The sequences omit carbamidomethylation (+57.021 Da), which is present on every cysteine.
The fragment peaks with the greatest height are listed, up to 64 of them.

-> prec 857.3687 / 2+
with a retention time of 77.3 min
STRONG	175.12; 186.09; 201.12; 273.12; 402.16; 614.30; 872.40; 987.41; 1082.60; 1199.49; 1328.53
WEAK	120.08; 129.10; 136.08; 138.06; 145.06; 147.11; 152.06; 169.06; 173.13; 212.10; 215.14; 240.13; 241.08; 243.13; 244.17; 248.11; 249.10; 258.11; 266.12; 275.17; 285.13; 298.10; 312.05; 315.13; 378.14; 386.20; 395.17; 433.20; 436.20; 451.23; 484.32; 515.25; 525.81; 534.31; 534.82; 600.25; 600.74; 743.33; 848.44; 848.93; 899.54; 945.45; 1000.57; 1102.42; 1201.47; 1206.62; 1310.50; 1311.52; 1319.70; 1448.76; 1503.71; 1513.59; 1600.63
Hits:
1. ISGQEPDDEEYREF | 0.99
Molecular formula: C73H104N18O30
Calculated monoisotopic mass: 1712.7166 Da
Precursor error: +3.7 ppm
Explained intensity: 52%
Backbone bonds with an ion: 9 of 13
Termini: one end was not made by the enzyme
Peak labels:
451.23 y3 +REF
614.30 y4 +Y
743.33 y5 +E
987.41 y7 +DE
1102.42 y8 +D
1199.49 y9 +P
600.25 y9^2
1328.53 y10 +E
1513.59 y12 +GQ
1600.63 y13 +S
201.12 b2 +IS
386.20 b4 +GQ
515.25 b5 +E
1310.50 y10-18
1311.52 y10-17
240.13 b3-18
173.13 a2
145.06 int. SG
186.09 int. GQ
258.11 int. QE
273.12 int. SGQ
315.13 int. GQE
402.16 int. SGQE
120.08 immonium F
136.08 immonium Y

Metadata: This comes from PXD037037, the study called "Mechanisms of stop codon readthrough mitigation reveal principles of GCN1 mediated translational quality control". The study covers Caenorhabditis elegans and Homo sapiens. Cleaved with trypsin. The peptide ions were fragmented by HCD; the mass spectrometer was Q Exactive HF.